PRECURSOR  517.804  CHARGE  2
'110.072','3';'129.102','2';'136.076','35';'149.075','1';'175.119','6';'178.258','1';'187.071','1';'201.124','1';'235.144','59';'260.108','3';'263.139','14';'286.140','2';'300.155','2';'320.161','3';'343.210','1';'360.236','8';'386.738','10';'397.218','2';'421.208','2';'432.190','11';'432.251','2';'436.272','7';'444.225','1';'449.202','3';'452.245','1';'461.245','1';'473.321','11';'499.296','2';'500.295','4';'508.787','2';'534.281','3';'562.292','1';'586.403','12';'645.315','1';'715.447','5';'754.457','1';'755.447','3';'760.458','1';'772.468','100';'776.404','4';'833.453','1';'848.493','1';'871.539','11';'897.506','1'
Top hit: YVGEIIGKR
Confidence: 99%
Chemical formula: C47H79N13O13; Theoretical neutral mass: 1033.5920 Da; Cleavages seen: 7 of 8; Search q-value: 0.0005; Protein: ATP synthase F(0) complex subunit g, mitochondrial (ATP5MG, O75964); Residues: 88-96; Observed mass: 1033.593 Da; Order not fixed by the main ion series: G7-K8
Interpreted peaks: {"136.076": "immonium Y", "175.119": "y1", "187.071": "int(GE)", "235.144": "a2", "263.139": "b2", "286.140": "int(VGE)", "300.155": "int(GEI)", "320.161": "b3", "343.210": "y3-NH3", "360.236": "y3", "386.738": "y7^2", "421.208": "a4", "436.272": "y8^2", "449.202": "b4", "473.321": "y4", "562.292": "b5", "586.403": "y5", "715.447": "y6", "754.457": "y7-H2O", "755.447": "y7-NH3", "772.468": "y7", "871.539": "y8"}

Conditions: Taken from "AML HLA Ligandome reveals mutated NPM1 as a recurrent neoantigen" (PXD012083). Sample organism: Homo sapiens. Recorded for this sample: clinical group: acute myeloid leukemia; extract: HLA-bound peptides (immunoprecipitation). The peptides under study were measured in the absence of a protease digestion step. Fragmentation method: HCD.